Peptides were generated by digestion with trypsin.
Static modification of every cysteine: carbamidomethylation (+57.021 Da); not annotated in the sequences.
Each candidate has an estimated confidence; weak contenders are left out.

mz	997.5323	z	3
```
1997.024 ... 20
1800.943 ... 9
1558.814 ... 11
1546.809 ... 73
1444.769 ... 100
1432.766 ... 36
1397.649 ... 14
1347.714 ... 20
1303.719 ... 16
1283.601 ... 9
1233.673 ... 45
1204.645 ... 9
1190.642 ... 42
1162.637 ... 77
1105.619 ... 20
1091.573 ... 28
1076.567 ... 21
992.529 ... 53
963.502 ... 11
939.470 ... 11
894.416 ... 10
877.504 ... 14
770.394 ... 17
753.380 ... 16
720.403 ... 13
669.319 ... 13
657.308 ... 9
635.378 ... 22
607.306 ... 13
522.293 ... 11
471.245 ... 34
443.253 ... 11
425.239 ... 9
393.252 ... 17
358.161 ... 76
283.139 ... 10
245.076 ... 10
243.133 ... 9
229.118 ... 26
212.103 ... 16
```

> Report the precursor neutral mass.
With 1.00728 as the proton mass, (m/z − 1.00728) × 3 = 2989.575 Da.

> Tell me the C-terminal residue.
K, that is, lysine.

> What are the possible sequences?
IDEIIDALAHVLENPNAGLDEILEFVK
Chance of being right: 0.99

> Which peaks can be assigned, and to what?
| m/z | ion |
|---|---|
| 1444.77 | y13 |
| 1162.64 | y10 |
| 358.16 | b3 |
| 1546.81 | b14 |
| 992.53 | y8 |
| 1233.67 | y11 |
| 1190.64 | b11 |
| 1432.77 | b13 |
| 471.25 | b4 |
| 1091.57 | b10 |
| 229.12 | b2 |
| 635.38 | y5 |
| 1105.62 | y9 |
| 1347.71 | y12 |
| 393.25 | y3 |
| 770.39 | b7 |
| 212.10 | internal-NP |
| 1303.72 | b12 |
| 877.50 | y7 |
| 522.29 | y4 |
| 443.25 | a4 |
| 1558.81 | y14 |
| 283.14 | internal-PNA |
| 245.08 | internal-DE |
| 243.13 | internal-EI |
| 1800.94 | y16 |